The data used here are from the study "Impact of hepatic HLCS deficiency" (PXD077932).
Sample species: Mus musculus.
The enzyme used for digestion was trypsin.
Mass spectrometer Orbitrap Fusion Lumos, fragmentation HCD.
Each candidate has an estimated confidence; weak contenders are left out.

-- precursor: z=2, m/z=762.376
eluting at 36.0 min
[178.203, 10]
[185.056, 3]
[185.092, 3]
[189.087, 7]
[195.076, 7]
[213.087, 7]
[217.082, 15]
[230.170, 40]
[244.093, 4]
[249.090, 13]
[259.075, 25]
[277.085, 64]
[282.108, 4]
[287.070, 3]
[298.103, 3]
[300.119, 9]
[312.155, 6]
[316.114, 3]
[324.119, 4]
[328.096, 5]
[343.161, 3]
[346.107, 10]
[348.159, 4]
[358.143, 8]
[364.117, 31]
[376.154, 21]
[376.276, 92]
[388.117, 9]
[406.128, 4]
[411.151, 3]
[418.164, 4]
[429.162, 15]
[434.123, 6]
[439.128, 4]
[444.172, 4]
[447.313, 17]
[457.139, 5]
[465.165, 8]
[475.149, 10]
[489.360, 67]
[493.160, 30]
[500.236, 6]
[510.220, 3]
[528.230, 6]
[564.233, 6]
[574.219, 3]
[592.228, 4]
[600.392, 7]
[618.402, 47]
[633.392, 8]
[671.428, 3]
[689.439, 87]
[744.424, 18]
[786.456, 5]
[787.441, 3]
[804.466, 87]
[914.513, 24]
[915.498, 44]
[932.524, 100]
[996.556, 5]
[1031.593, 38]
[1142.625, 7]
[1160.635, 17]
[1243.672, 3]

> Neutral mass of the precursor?
Neutral mass = 2 × (m/z − 1.00728) = 1522.737 Da.

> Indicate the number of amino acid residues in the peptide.
The peptide is 11 residues long.

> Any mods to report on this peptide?
Modified: yes (oxidation on M3 and a TMT 6/10/11-plex tag on K11).

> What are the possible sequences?
SEM(ox)EVQDAELK(tmt) [firm]

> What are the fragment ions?
y1 +K(tmt) (376.276); y2 +L (489.360); y3 +E (618.402); y4 +A (689.439); y5 +D (804.466); y6 +Q (932.524); y7 +V (1031.593); y8 +E (1160.635); b2 +SE (217.082); b3 +M(ox) (364.117); b4 +E (493.160); b5 +V (592.228); y3-H2O (600.392); y4-H2O (671.428); y5-H2O (786.456); y5-NH3 (787.441); y6-H2O (914.513); y6-NH3 (915.498); y8-H2O (1142.625); y9-CH4SO (1243.672); b3-CH4SO (300.119); b3-H2O (346.107); b4-CH4SO (429.162); b4-H2O (475.149); b5-CH4SO (528.230); b5-H2O (574.219); a2 (189.087); a4 (465.165); a5 (564.233); int. QD (244.093); int. EM(ox)-CO (249.090); int. EM(ox)-H2O (259.075); int. EM(ox) (277.085); int. DAE-H2O (298.103); int. DAE (316.114); int. VQD (343.161); int. M(ox)EV-H2O (358.143); int. M(ox)EV (376.154); int. EM(ox)E-H2O (388.117); int. EM(ox)E (406.128); int. QDAE (444.172); tag ion (230.170)

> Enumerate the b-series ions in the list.
b2, b3, b4 and b5.

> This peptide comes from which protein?
Proliferation-associated protein 2G4 (Pa2g4, P50580), residues 345 to 355.

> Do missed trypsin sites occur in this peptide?
No missed cleavages.

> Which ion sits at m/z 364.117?
m/z 364.117: b3, the first 3 residues (SEM), charge 1+.